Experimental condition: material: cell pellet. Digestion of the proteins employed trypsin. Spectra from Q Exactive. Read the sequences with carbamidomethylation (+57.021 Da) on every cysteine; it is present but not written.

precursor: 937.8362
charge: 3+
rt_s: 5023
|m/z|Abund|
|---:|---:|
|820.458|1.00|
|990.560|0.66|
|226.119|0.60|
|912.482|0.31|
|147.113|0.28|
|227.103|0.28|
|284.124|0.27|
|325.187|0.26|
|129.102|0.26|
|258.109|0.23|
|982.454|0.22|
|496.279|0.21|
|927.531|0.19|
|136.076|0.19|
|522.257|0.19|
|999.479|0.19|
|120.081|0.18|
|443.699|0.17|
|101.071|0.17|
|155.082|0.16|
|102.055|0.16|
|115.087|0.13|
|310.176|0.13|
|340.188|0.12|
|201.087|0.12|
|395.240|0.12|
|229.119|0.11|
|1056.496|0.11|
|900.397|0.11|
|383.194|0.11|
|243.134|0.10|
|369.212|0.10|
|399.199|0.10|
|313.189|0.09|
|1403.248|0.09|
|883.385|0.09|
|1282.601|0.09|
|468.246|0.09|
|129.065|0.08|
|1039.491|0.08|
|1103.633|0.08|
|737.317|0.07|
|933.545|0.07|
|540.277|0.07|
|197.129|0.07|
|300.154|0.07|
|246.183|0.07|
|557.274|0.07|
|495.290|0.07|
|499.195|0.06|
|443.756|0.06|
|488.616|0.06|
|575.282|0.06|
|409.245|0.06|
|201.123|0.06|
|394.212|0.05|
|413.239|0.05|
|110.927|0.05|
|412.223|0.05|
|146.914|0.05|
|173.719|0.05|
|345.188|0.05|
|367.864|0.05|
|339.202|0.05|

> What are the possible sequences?
1. QAIDGDTAQVGPEIAELLGLPQVSYVK: 99%

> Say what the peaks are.
y1	147.113
y2	246.183
y3	409.245
y4	496.279
y7	820.458
y8	933.545
y9	990.560
y10	1103.633
b3	313.189
b9	900.397
b10	999.479
b11	1056.496
b13	1282.601
y1-H2O	129.102
b9-NH3	883.385
b10-NH3	982.454
a1	101.071
GPE internal	284.124
AID internal	300.154
PQV internal	325.187
LPQ internal	339.202
PEI internal	340.188
VGPE internal	383.194
PQVS internal	412.223
ELLG internal	413.239
PQVSY internal	575.282
Imm-E	102.055
Imm-Y	136.076

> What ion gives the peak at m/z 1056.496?
It is b11 at m/z 1056.496: the first 11 residues (QAIDGDTAQVG), charge 1+.

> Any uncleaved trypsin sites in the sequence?
There are none.